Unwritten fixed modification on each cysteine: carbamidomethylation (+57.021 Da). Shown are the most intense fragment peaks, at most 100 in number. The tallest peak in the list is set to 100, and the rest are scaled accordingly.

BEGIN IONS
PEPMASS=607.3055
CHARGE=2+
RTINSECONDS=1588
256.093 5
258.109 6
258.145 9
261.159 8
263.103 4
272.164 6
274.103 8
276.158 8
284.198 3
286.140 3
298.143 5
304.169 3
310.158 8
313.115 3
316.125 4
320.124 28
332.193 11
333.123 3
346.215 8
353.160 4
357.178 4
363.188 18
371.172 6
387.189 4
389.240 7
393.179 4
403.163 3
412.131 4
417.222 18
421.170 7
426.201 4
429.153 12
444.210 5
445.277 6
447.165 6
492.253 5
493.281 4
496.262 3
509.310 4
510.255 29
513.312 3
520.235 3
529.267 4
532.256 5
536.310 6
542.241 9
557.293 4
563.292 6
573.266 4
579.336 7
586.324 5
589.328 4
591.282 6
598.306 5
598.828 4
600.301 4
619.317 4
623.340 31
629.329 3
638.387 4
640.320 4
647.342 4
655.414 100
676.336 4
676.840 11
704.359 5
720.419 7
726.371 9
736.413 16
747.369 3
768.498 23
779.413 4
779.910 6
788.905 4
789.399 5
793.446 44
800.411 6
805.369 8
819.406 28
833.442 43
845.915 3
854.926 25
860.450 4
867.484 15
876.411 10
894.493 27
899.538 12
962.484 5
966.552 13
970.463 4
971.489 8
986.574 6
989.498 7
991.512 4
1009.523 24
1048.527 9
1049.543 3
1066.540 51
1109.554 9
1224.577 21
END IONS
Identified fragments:
363.188: y3 +DTK
510.255: y4 +F
623.340: y5 +L
793.446: y7 +GL
894.493: y8 +T
1009.523: y9 +D
1066.540: y10 +G
320.124: b3 +FGD
421.170: b4 +T
591.282: b6 +GL
704.359: b7 +L
991.512: y9-H2O
496.262: y9-H2O++
1048.527: y10-H2O
403.163: b4-H2O
573.266: b6-H2O
393.179: a4
598.306: precursor-H2O++
256.093: int. GDT-H2O
274.103: int. GDT
284.198: int. GLL
387.189: int. DTGL
Best candidate: FGDTGLLFDTK (0.99)
Mods: none | Formula: C56H84N12O18 | Precursor error: -5.1 ppm | Intensity explained: 32% | Cleavages seen: 7 of 10 | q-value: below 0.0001 | Observed mass: 1212.596 Da | Stretches of unproven order: G5-L6, D9-K11
Further peaks fit a co-eluting peptide: IAGEVKDFEPEAFIEK/3 at m/z 607.98, with y2 276.158, y3 389.240, y4 536.310, y7 833.442, b8 860.450, y8 962.484, b9 989.498, y9 1109.554, y10 1224.577

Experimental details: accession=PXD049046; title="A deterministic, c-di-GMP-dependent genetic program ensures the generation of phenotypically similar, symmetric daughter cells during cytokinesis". Sample from Myxococcus xanthus. The sample: material: cells; treatment: biotin 100 µM and cephalexin 35 µg/ml; time: 4 h; medium: 1% CTT liquid medium; extract: streptavidin enrichment of biotinylated proteins, on-bead tryptic digest. Enzyme used for proteolysis: trypsin. Setup: Orbitrap Exploris 480, HCD.